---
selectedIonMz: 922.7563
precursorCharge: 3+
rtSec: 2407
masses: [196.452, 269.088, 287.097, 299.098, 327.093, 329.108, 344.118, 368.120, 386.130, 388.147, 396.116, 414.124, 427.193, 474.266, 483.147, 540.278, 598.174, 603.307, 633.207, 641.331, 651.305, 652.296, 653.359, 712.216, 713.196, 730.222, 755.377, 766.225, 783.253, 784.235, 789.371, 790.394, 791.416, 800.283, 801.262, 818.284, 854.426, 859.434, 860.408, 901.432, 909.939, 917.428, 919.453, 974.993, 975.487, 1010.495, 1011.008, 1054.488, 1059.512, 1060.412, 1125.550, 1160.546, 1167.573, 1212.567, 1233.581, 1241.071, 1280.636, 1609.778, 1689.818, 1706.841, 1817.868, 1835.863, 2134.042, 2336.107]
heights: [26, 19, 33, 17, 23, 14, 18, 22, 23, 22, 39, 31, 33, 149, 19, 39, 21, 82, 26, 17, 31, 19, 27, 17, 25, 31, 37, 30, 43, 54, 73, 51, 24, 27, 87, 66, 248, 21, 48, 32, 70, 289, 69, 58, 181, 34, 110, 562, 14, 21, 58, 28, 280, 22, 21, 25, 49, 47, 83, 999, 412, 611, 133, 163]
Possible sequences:
1) NGDGSSDNAIEPTNNIIHGAGEEPTTR - confident, 99%
Modified residues: none; Elemental formula: C111H176N36O47; Mass error: -0.6 ppm; Backbone bonds with an ion: 16 of 26; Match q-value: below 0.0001; Protein's organism: Sordaria macrospora; Order not shown by the fragments: N1-D3, S6-D7, T13-I16, G21-E22, P24-R27
What each peak is:
- b3-H2O+, 269.088
- b3+, 287.097
- b4-NH3+, 327.093
- b4+, 344.118
- int. SDNA, 388.147
- b5-NH3+, 414.124
- int. PTNN, 427.193
- y4+, 474.266
- int. PTNNI, 540.278
- y5+, 603.307
- b7+, 633.207
- int. PTNNII, 653.359
- b8-NH3+, 730.222
- y7+, 789.371
- b9-H2O+, 800.283
- b9-NH3+, 801.262
- b9+, 818.284
- y8+, 860.408
- y17-NH3++, 909.939
- y9+, 917.428
- y18++, 974.993
- y19++, 1010.495
- y10+, 1054.488
- b11+, 1060.412
- y11+, 1167.573
- y15+, 1609.778
- y16-NH3+, 1689.818
- y16+, 1706.841
- y17-H2O+, 1817.868
- y17+, 1835.863
- y20+, 2134.042
- y22+, 2336.107

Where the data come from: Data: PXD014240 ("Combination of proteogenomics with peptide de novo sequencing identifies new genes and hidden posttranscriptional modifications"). The origin of the sample is Sordaria macrospora. Sample details: strain: R19027 (wild type); genotype: wild type; genome: PRJNA391581; material: mycelium; time: 7 days; medium: BMM liquid medium; method: trypsin digestion, pH 8. The proteins underwent trypsin digestion.